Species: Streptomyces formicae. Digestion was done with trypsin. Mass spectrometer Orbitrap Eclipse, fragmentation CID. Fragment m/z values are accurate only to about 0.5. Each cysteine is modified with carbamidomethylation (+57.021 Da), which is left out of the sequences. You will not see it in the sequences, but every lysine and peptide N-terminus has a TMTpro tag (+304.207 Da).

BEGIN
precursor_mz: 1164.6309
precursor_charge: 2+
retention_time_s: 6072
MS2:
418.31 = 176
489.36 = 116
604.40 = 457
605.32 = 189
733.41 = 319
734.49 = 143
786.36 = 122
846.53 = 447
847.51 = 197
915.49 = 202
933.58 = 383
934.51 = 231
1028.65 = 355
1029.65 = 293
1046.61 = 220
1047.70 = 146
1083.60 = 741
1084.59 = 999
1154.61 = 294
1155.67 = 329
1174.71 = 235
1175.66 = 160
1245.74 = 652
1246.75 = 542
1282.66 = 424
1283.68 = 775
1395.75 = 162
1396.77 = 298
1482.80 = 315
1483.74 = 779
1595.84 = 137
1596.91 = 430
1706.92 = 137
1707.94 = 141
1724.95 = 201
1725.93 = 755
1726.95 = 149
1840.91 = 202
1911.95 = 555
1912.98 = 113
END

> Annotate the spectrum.
y5	786.36
y8 +PSL	1083.60
y9 +A	1154.61
y10 +Q	1282.66
y11 +I	1395.75
y12 +S	1482.80
y13 +L	1595.84
y14 +E	1724.95
b1 +L	418.31
b2 +A	489.36
b3 +D	604.40
b4 +E	733.41
b5 +L	846.53
b6 +S	933.58
b7 +I	1046.61
b8 +Q	1174.71
b9 +A	1245.74
y14-H2O	1706.92
b6-H2O	915.49
b7-H2O	1028.65
parent-H2O++	1155.67
b4 isotope	734.49
b5 isotope	847.51
b6 isotope	934.51
b7-H2O isotope	1029.65
b7 isotope	1047.70
b8 isotope	1175.66
b9 isotope	1246.75

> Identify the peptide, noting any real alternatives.
1) LADELSIQAPSLYWYVR	confident, 99%

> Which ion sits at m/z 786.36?
m/z 786.36 is y5: the last 5 residues (YWYVR), charge 1+.